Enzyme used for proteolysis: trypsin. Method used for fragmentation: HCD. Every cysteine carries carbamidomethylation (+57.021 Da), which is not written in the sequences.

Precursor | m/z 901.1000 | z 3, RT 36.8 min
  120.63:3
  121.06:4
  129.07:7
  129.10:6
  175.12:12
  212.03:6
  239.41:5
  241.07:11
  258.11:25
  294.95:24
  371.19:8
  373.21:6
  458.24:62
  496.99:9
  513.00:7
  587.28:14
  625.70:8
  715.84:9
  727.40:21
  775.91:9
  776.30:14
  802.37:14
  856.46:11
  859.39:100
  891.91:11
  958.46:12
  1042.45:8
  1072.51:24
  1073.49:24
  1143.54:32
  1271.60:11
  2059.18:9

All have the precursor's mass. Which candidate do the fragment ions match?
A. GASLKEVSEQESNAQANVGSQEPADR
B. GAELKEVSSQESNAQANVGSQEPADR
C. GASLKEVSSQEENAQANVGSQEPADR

Option B. Compare the matched b and y ions: 11 for A, 14 for B and 11 for C.

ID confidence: confident
Matched peaks:
* 859.39 = y8
* 458.24 = y4
* 1143.54 = y11
* 258.11 = b3
* 1072.51 = y10
* 727.40 = b7
* 587.28 = y5
* 802.37 = y7
* 958.46 = y9
* 175.12 = y1
* 891.91 = y17-H2O²⁺
* 1271.60 = y12
* 715.84 = b14²⁺
* 371.19 = b4
* 129.07 = b2